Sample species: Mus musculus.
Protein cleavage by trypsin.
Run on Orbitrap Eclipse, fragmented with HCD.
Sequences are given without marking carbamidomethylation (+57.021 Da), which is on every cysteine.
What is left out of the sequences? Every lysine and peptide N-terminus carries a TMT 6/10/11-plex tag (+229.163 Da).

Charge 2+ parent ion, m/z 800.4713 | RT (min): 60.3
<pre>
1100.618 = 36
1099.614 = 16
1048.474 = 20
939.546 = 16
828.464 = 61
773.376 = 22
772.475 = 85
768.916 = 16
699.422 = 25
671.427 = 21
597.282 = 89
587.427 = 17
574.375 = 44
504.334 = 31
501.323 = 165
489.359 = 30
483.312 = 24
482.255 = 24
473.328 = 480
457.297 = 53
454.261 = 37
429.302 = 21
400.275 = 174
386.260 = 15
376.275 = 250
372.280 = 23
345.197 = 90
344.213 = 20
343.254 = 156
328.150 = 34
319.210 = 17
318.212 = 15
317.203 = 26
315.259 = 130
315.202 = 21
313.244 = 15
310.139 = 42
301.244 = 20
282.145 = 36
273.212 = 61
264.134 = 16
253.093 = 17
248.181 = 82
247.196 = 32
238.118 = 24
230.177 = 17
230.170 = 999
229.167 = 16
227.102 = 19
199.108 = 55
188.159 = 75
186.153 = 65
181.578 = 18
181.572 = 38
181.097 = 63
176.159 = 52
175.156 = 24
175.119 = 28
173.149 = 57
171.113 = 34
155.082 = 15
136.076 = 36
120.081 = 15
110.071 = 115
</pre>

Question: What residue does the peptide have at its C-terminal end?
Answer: K, lysine.

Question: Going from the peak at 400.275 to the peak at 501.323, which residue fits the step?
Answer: Observed 101.048, residue mass 101.048, matched to threonine (T).

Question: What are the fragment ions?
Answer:
y1 +K: 376.28
y2 +P: 473.33
y3 +T: 574.38
y5 +PT: 772.48
y8 +PTE: 1099.61
b1 +L: 343.25
b2 +G: 400.28
b3 +T: 501.32
b5 +PT: 699.42
b6 +E: 828.46
b3-H2O: 483.31
a1: 315.26
a2: 372.28
a5: 671.43
int PTE-H2O: 310.14
int PTE: 328.15
cleaved tag: 230.17

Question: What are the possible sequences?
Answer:
#1 LGTPTEPTTPK, 99%

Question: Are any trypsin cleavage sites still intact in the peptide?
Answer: Missed sites: 0.

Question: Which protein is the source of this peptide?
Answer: Rho GTPase-activating protein 33 (Arhgap33, Q80YF9), residues 580 to 590.

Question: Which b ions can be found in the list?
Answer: b1, b2, b3, b5 and b6.

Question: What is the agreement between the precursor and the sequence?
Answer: Since the calculated m/z is 800.4715, the error works out to -0.3 ppm.